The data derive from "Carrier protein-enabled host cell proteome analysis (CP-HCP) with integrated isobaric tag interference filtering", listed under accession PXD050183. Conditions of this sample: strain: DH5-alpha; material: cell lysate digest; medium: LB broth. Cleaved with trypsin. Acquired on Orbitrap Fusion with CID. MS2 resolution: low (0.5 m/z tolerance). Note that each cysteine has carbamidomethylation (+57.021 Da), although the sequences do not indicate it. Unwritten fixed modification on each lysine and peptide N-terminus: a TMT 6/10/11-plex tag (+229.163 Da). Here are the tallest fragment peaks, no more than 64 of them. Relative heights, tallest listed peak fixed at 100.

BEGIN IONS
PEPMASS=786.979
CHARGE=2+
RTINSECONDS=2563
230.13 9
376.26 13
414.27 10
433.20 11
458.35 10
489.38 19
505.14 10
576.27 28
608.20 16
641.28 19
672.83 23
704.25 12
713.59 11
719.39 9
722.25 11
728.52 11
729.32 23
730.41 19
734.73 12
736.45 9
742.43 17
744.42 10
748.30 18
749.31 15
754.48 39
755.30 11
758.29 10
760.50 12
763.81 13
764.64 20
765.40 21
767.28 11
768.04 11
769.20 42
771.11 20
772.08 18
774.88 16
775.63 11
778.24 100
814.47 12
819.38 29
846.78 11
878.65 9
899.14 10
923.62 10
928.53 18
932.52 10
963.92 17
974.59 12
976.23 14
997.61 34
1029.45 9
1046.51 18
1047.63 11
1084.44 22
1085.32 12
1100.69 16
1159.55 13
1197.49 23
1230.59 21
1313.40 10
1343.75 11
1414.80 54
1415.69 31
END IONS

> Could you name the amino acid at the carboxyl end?
K (lysine).

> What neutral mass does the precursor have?
1571.943 Da, where the mass equals 2 times (m/z − 1.00728).

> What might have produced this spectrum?
IALNIAGDAEK
Match probability: 99%

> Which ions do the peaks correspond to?
376.26 is y1 | 505.14 is y2 | 576.27 is y3 | 748.30 is y5 | 819.38 is y6 | 932.52 is y7 | 1046.51 is y8 | 1159.55 is y9 | 1230.59 is y10 | 414.27 is b2 | 641.28 is b4 | 754.48 is b5 | 997.61 is b8 | 1197.49 is b10 | 1029.45 is y8-NH3 | 736.45 is b5-H2O | 778.24 is precursor-H2O^2+ | 755.30 is b5 M+1 | 1047.63 is y8 M+1

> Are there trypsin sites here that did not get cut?
No missed cleavages.

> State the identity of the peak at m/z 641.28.
For m/z 641.28, the assignment is b4: the first 4 residues (IALN), charge 1+.

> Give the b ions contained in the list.
b2, b4, b5, b8 and b10.